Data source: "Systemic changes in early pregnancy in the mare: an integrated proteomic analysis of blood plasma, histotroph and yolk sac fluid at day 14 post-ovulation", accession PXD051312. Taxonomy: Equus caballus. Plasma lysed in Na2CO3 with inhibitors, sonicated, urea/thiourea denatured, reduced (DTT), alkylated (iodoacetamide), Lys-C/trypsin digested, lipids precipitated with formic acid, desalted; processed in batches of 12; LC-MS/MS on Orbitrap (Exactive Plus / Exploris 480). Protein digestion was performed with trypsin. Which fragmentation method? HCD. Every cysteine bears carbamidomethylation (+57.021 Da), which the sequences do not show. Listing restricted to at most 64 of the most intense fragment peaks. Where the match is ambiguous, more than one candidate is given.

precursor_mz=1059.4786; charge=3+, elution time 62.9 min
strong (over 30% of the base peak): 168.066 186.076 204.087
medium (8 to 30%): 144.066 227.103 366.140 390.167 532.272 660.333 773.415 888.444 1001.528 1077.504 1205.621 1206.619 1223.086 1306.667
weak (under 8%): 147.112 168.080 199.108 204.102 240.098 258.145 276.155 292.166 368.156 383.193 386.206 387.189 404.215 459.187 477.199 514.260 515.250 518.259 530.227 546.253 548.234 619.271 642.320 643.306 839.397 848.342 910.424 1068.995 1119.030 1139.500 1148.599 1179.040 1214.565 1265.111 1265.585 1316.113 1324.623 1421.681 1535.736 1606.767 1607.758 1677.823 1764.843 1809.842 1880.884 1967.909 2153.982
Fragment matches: [(147.112, "y1 +K"), (276.155, "y2 +E"), (404.215, "y3 +Q"), (532.272, "y4 +Q"), (660.333, "y5 +Q"), (773.415, "y6 +I"), (888.444, "y7 +D"), (1001.528, "y8 +L"), (1148.599, "y9 +F"), (1205.621, "y10 +G"), (1306.667, "y11 +T"), (1421.681, "y12 +D"), (1535.736, "y13 +N"), (1606.767, "y14 +A"), (1677.823, "y15 +A"), (1764.843, "y16 +S"), (2153.982, "y19 +PEY"), (1077.504, "y19 2+"), (292.166, "b2 +YK"), (518.259, "b4 +PE"), (839.397, "b7 +YSA"), (910.424, "b8 +A"), (1139.500, "b10 +ND"), (258.145, "y2-H2O"), (386.206, "y3-H2O"), (387.189, "y3-NH3"), (514.260, "y4-H2O"), (515.250, "y4-NH3"), (642.320, "y5-H2O"), (643.306, "y5-NH3"), (1068.995, "y19-NH3 2+"), (144.066, "HexNAc fragment oxonium"), (168.066, "HexNAc-2H2O oxonium"), (186.076, "HexNAc-H2O oxonium"), (204.087, "HexNAc oxonium"), (366.140, "HexHexNAc oxonium"), (1223.086, "Y0 2+"), (1324.623, "Y1 2+"), (199.108, "int. PE-CO"), (227.103, "int. PE"), (390.167, "int. PEY"), (477.199, "int. PEYS"), (548.234, "int. PEYSA"), (619.271, "int. PEYSAA"), (1206.619, "y10 iso1"), (1607.758, "y14 iso1")]
What it could be:
- YKPEYSAAN[+730.2644]DTGFLDIQQQEK picked at isotope +1 (90%)
Molecular formula: C136H207N29O58
Monoisotopic mass: 3174.4140 Da
Explained intensity: 91%
Taxon: Equus caballus
Precursor neutral mass: 3175.414 Da (M+1 peak)
Residues the ladder does not order: Y1-K2, P3-E4